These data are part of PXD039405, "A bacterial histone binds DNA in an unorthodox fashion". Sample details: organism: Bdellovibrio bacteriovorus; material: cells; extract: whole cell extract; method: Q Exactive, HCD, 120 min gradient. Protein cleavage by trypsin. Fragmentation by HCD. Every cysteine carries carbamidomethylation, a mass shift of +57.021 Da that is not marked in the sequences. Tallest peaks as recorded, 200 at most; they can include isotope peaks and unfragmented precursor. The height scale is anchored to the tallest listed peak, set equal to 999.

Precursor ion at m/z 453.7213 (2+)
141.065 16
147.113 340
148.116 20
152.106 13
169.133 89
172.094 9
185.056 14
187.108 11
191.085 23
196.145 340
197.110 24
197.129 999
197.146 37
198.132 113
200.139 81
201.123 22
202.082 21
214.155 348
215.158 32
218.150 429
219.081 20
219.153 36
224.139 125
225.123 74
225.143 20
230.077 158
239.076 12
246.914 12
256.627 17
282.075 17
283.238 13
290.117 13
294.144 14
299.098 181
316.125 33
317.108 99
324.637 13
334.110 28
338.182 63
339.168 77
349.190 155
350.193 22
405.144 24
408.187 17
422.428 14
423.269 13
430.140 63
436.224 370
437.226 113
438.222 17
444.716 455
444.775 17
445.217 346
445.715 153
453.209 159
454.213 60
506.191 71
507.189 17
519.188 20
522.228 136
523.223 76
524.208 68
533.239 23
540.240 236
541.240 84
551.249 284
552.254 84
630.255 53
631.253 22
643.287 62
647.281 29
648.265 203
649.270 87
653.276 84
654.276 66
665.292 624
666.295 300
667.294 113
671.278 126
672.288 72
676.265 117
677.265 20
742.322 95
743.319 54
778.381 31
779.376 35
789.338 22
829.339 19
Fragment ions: 147.113 -> y1 +K | 218.150 -> y2 +A | 349.190 -> y3 +M | 436.224 -> y4 +S | 551.249 -> y5 +D | 665.292 -> y6 +N | 778.381 -> y7 +I | 200.139 -> y2-H2O | 201.123 -> y2-NH3 | 533.239 -> y5-H2O | 647.281 -> y6-H2O | 648.265 -> y6-NH3 | 324.637 -> y6-NH3++ | 224.139 -> b2-H2O | 225.123 -> b2-NH3 | 338.182 -> b3-H2O | 339.168 -> b3-NH3 | 540.240 -> b5-H2O | 671.278 -> b6-H2O | 742.322 -> b7-H2O | 214.155 -> a2 | 444.716 -> parent-H2O++ | 191.085 -> internal SM-CO | 202.082 -> internal ND-CO | 219.081 -> internal SM | 230.077 -> internal ND | 290.117 -> internal SMA | 299.098 -> internal NDS-H2O | 317.108 -> internal NDS | 405.144 -> internal DSMA | 148.116 -> y1 M+1 | 215.158 -> a2 M+1 | 219.153 -> y2 M+1 | 225.143 -> b2-H2O M+1 | 350.193 -> y3 M+1 | 437.226 -> y4 M+1 | 445.217 -> parent-H2O++ M+1 | 445.715 -> parent-H2O++ M+2 | 541.240 -> b5-H2O M+1 | 552.254 -> y5 M+1 | 649.270 -> y6-NH3 M+1 | 666.295 -> y6 M+1 | 667.294 -> y6 M+2 | 672.288 -> b6-H2O M+1 | 743.319 -> b7-H2O M+1
Putative peptide: QINDSMAK
Confidence: 0.99
Modified residues: none
Elemental formula: C36H63N11O14S
Calculated mass: 905.4277 Da
Share of listed intensity explained: 67%
Cleavages seen: 7 of 7
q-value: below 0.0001
Observed mass: 905.428 Da
Residues the ladder does not order: none